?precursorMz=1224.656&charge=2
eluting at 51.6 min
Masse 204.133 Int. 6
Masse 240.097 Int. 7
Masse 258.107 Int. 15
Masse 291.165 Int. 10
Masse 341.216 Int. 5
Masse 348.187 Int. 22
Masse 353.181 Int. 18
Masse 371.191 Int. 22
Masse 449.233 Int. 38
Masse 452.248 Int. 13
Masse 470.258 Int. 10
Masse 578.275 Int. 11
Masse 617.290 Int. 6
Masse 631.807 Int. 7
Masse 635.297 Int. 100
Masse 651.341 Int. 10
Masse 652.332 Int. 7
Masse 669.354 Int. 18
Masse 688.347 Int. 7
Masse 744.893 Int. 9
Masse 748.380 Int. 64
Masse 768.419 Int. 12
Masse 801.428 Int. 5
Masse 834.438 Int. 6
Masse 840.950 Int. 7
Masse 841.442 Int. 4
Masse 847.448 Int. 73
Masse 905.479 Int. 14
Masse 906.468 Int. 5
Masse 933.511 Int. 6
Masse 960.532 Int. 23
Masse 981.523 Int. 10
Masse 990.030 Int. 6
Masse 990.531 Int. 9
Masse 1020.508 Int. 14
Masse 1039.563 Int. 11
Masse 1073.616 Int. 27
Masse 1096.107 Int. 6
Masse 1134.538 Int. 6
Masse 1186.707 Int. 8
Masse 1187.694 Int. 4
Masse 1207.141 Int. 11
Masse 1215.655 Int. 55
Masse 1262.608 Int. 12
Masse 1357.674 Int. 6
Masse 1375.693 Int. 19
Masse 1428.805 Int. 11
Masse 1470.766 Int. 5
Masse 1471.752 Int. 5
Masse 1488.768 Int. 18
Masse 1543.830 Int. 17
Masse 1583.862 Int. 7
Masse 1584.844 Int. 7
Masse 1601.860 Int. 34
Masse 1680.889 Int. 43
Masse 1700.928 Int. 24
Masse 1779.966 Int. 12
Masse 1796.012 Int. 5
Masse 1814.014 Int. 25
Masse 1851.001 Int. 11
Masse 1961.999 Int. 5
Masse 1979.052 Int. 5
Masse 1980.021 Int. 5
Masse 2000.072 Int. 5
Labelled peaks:
204.133 → y2
291.165 → y3
348.187 → y4
449.233 → y5
578.275 → y6
635.297 → y7
748.380 → y8
847.448 → y9
960.532 → y10
1073.616 → y11
1186.707 → y12
1428.805 → y14
1543.830 → y15
1680.889 → y16
840.950 → y16++
1779.966 → y17
1851.001 → y18
1979.052 → y19
990.030 → y19++
1039.563 → y20++
1096.107 → y21++
258.107 → b2
371.191 → b3
470.258 → b4
669.354 → b6
768.419 → b7
905.479 → b8
1020.508 → b9
1134.538 → b10
1262.608 → b11
631.807 → b11++
1375.693 → b12
688.347 → b12++
1488.768 → b13
744.893 → b13++
1601.860 → b14
801.428 → b14++
1700.928 → b15
1814.014 → b16
2000.072 → b18
617.290 → y7-H2O
1961.999 → y19-NH3
981.523 → y19-NH3++
240.097 → b2-H2O
353.181 → b3-H2O
452.248 → b4-H2O
651.341 → b6-H2O
652.332 → b6-NH3
1357.674 → b12-H2O
1470.766 → b13-H2O
1471.752 → b13-NH3
1583.862 → b14-H2O
1584.844 → b14-NH3
1796.012 → b16-H2O
1215.655 → precursor-H2O++
341.216 → internal QLV
990.531 → y19++ 13C
First choice: EQLVQAVHDNQILIVIGETGSGK
Confidence: secure, 99%
Also possible: -
Modifications: none
Molecular formula: C106H178N30O36
Monoisotopic mass: 2447.3020 Da
Backbone bonds with an ion: 20 of 22

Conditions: The sample was taken from Homo sapiens. Peptides were produced with trypsin as the protease. Peptide fragmentation: HCD.